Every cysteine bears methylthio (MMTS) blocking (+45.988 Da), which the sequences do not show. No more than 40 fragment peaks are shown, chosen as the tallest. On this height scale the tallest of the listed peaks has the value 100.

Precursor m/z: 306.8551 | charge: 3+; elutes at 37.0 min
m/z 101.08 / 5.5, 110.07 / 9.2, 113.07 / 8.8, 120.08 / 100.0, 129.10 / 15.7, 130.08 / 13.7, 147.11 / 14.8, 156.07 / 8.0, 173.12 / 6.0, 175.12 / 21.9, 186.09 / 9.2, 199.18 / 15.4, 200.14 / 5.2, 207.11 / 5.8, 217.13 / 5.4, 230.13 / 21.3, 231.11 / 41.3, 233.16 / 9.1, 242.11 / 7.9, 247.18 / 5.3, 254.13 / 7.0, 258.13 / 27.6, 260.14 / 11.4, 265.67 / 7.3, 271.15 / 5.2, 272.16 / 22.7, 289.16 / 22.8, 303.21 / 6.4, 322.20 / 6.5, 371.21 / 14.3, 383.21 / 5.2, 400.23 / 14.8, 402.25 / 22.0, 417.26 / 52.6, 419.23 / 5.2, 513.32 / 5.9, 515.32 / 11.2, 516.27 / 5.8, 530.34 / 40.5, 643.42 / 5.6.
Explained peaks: 147.11 = y1, 303.21 = y2, 417.26 = y3, 530.34 = y4, 265.67 = y4++, 643.42 = y5, 400.23 = y3-NH3, 513.32 = y4-NH3, 258.13 = b2-H2O, 371.21 = b3-H2O, 271.15 = NR internal, 120.08 = immonium F
Leading candidate: QFLLNRK (almost certain, 99%)
Elemental formula: C42H71N13O10
Monoisotopic mass: 917.5447 Da
Explained intensity: 47%
Residues the ladder does not order: Q1-F2

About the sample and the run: The sample was prepared from Solanum tuberosum. Digestion was done with trypsin. The mass spectrometer was Q Exactive.